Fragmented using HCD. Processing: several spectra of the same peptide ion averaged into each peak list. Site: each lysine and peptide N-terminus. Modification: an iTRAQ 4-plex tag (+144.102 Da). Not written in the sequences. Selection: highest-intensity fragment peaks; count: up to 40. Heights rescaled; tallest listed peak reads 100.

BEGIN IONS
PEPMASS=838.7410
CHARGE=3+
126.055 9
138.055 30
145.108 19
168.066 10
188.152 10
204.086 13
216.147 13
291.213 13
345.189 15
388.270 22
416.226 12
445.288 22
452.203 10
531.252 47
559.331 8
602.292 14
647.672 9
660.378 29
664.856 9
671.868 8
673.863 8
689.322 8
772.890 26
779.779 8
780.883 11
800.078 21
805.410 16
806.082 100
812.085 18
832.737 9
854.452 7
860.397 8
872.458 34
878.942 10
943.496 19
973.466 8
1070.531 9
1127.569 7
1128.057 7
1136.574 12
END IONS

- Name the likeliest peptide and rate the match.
  AEADASGNLTKES[+79.9663]PDTNGPK, probability 99%

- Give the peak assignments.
  - cleaved tag, 145.108
- a1, 188.152
- b1, 216.147
- y1, 291.213
- b2, 345.189
- y2, 388.270
- b3, 416.226
- y3, 445.288
- b4, 531.252
- y4, 559.331
- b5, 602.292
- y5, 660.378
- b11-18(2+), 664.856
- y10-98(2+), 671.868
- b11(2+), 673.863
- b6, 689.322
- b13-98(2+), 772.890
- parent-98(3+), 806.082
- parent-18(3+), 832.737
- y7-18, 854.452
- y7, 872.458
- b15-98(2+), 878.942
- y16-98(2+), 943.496
- b9, 973.466
- y9-98, 1070.531